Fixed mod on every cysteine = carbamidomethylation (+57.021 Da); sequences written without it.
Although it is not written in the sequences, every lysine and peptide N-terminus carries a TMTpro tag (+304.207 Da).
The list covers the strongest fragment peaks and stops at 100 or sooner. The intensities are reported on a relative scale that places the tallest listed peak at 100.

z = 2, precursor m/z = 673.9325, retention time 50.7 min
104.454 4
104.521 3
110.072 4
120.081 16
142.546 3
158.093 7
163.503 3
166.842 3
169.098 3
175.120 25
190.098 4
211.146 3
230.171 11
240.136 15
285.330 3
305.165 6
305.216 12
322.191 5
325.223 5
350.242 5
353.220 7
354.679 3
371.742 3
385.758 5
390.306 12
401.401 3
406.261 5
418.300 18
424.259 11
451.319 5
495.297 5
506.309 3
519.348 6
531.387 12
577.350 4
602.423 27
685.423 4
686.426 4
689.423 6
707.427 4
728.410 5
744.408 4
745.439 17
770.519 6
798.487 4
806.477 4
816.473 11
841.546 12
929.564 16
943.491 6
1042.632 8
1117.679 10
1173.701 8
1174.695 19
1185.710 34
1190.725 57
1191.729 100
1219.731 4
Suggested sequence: LLAPAALAFR
Match confidence: 0.99
Lower-ranked matches: none close
Mods: only the fixed ones; Monoisotopic mass: 1345.8406 Da; Share of listed intensity explained: 40%; Bonds covered: 7 of 9; Protein match: Adhesion G protein-coupled receptor B2 (Adgrb2, Q8CGM1); Protein's organism: Mus musculus; Neutral mass: 1345.850 Da; Order not shown by the fragments: P4-A5, L7-A8
Peak assignments:
mz,ion
120.081,immonium F
158.093,y1-NH3
175.120,y1
240.136,int APA
305.165,y2-NH3
305.216,tag ion
322.191,y2
353.220,int LAPA
390.306,a1
418.300,b1
424.259,int PAALA
506.309,y4
531.387,b2
577.350,y5
602.423,b3
728.410,y7-NH3
745.439,y7
770.519,b5
816.473,y8
841.546,b6
929.564,y9

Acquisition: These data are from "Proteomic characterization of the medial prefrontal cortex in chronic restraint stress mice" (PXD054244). The biological source of the sample is Mus musculus. The sample: material: medial prefrontal cortex. Cleaved with trypsin. The spectra were recorded on Orbitrap Fusion Lumos.